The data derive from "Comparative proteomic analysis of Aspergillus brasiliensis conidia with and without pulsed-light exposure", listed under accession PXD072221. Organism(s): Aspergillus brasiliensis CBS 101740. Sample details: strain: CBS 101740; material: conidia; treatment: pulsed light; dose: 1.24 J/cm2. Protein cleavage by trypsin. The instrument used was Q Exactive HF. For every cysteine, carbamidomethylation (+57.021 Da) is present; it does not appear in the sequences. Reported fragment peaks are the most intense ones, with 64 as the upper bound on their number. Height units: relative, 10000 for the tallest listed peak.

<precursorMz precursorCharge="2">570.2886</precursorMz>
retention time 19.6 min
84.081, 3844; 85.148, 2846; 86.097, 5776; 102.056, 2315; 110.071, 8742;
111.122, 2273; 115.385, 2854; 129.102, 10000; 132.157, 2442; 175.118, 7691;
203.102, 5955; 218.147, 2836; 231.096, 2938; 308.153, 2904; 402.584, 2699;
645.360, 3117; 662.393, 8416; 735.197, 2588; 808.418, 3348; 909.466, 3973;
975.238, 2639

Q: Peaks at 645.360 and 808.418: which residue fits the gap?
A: The match is tyrosine (Y): gap 163.058, residue mass 163.063.

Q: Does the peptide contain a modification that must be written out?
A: No, there is none to report.

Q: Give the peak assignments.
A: y1 +R = 175.118, y5 = 645.360, y6 +Y = 808.418, y7 +T = 909.466, b2 +TE = 231.096, a2 = 203.102, immonium L/I = 86.097

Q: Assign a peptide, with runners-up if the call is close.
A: TETYQQITR, 0.99